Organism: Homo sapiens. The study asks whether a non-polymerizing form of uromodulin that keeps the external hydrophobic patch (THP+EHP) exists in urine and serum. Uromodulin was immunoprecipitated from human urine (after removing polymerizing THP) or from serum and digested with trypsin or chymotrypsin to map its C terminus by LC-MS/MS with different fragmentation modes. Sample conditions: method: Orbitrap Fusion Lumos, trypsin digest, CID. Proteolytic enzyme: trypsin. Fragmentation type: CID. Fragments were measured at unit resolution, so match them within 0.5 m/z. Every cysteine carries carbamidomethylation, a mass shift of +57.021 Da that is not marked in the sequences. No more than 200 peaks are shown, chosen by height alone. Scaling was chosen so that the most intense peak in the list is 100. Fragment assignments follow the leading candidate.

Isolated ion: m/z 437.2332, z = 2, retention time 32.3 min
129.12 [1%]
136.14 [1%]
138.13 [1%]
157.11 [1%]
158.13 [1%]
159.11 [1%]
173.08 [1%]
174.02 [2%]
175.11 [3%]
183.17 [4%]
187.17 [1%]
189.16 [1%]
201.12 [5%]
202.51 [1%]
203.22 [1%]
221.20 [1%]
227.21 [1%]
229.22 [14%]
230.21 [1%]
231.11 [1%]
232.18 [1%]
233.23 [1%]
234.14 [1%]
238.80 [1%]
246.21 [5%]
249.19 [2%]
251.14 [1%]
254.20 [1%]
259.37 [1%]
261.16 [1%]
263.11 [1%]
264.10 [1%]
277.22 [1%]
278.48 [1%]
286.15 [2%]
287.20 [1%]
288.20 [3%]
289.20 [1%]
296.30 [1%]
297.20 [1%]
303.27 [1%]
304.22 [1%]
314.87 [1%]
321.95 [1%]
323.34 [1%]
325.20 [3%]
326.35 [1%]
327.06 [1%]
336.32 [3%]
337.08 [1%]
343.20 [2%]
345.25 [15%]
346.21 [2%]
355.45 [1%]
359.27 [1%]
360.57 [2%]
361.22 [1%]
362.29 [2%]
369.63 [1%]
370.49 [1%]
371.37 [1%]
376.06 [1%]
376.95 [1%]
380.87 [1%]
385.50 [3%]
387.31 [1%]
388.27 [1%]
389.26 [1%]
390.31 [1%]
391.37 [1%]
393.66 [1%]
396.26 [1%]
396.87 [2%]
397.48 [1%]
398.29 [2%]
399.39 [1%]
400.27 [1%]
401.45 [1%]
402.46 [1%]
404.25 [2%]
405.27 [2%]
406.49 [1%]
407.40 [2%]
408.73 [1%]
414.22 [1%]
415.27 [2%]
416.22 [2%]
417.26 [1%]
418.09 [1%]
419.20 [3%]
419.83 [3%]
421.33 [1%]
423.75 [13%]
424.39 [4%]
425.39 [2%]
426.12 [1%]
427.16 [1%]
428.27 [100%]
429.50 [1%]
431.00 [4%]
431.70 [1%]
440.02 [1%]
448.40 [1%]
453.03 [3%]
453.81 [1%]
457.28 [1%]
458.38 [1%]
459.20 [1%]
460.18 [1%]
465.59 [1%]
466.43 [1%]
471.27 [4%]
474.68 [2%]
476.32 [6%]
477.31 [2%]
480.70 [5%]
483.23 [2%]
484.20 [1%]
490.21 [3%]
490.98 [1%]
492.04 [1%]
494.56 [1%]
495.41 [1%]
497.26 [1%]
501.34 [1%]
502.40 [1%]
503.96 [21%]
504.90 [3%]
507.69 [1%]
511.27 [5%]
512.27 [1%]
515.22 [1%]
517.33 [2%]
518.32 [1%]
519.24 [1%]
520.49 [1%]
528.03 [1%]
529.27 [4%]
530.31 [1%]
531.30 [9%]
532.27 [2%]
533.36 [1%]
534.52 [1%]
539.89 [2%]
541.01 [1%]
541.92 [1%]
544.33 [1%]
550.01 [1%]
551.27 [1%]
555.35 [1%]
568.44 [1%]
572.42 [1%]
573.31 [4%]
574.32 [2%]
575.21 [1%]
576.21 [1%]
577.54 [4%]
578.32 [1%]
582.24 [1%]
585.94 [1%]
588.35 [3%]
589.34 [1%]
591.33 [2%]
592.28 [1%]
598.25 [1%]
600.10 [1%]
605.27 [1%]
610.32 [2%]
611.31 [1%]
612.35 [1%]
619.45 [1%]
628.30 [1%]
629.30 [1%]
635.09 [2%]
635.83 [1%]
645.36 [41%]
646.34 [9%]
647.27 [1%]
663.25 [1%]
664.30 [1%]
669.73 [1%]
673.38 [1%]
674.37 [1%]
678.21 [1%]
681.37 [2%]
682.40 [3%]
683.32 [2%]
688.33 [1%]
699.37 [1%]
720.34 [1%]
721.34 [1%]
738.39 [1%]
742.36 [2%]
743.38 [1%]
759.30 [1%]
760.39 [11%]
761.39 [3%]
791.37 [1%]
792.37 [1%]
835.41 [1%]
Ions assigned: y1 175.11; y2 246.21; y3 345.25; y4 531.30; y5 588.35; y6 645.36; y7 760.39; b2 229.22; b5 529.27; b4-18 325.20; b5-18 511.27; a2 201.12; precursor-18(2+) 428.27; b5-18 isotope 512.27; b5 isotope 530.31; y4 isotope 532.27; y5 isotope 589.34; y6 isotope 646.34; y7 isotope 761.39
Interpretation: IDGGWVAR
Confidence in the match: high
Modified residues: none | Monoisotopic mass: 872.4505 Da | Explained intensity: 50% | Bond coverage: 7 of 7 | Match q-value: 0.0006 | Species: Homo sapiens | Measured neutral mass: 872.452 Da | Residues whose order the peaks leave open: none